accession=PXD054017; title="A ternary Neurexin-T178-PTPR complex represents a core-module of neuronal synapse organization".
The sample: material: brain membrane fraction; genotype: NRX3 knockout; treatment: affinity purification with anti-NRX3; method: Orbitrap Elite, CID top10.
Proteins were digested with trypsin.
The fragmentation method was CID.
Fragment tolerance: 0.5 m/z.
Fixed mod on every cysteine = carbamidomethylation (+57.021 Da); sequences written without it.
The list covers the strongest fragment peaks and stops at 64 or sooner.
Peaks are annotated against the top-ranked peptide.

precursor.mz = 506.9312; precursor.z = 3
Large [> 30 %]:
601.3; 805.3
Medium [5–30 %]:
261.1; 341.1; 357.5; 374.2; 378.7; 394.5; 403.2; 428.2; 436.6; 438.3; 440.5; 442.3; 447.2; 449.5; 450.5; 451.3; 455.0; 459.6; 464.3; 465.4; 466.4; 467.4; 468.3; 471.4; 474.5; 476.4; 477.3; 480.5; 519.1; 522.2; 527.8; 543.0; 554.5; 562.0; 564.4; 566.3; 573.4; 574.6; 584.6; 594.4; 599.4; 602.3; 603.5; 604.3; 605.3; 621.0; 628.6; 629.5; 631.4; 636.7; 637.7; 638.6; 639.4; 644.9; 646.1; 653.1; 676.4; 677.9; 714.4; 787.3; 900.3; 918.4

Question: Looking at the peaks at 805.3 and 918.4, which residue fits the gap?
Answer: The observed gap, 113.1, agrees with the residue mass of leucine or isoleucine (L/I), 113.1.

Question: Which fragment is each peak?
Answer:
- 261.1: y_2 +NK
- 374.2: y_3 +L
- 601.3: y_5 +VQ
- 714.4: y_6 +L
- 527.8: y_9 2+ +PNE
- 805.3: b_7
- 403.2: b_7 2+
- 918.4: b_8 +L
- 573.4: b_10 2+ +VQ
- 447.2: b_4-H2O
- 787.3: b_7-H2O
- 602.3: y_5 iso1

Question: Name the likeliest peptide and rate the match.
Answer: FDTTPNELVQLNK [0.99]